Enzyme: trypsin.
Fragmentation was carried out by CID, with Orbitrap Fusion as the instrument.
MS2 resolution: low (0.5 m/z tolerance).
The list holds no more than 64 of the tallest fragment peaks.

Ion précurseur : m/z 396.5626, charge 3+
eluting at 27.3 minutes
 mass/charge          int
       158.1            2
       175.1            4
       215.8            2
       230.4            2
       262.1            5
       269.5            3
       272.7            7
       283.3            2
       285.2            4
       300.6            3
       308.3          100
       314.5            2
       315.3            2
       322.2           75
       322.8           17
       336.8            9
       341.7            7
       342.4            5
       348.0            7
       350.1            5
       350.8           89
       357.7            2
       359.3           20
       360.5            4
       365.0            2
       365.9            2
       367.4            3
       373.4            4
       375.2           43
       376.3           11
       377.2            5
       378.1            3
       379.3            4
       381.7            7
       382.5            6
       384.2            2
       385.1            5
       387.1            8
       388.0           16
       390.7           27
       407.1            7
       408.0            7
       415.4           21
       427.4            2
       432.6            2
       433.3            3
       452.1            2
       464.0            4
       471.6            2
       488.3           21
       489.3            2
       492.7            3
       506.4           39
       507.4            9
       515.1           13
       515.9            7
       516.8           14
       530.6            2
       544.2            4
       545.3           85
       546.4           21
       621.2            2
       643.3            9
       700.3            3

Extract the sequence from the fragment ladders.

The precursor appears at m/z 396.5626 with charge 3+; its neutral mass is 1186.666 Da.

The y ions, taken from the C-terminus, build up from water plus a proton (19.018):
y1 175.1: +156.1 = R
y2 262.1: +87.0 = S
y3 375.2: +113.1 = L/I
y4 488.3: +113.1 = L/I
y5 545.3: +57.0 = G
Gap between the last y ion and the whole peptide (MH+): 642.4 = a gap (residues unknown)

b ladder, read from the N-terminal end, beginning with a proton (1.007):
b1 359.3: +358.3 = E with the terminal +229.16
b2 506.4: +147.1 = F
b3 643.3: +136.9 = H
b4 700.3: +57.0 = G

The matched peptide reads [TMT6plex]-EFHGIISR and has a calculated mass of 1186.666 Da. The mass differences alone cannot distinguish L from I.

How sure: confident
Ion assignments:
b4²⁺: 350.8
y5: 545.3
b3²⁺: 322.2
y3: 375.2
b2: 506.4
precursor-H2O³⁺: 390.7
y7²⁺: 415.4
y4: 488.3
y5 13C: 546.4
b1: 359.3
y3 13C: 376.3
b3: 643.3
y2: 262.1
y1: 175.1
b4: 700.3
y4 13C: 489.3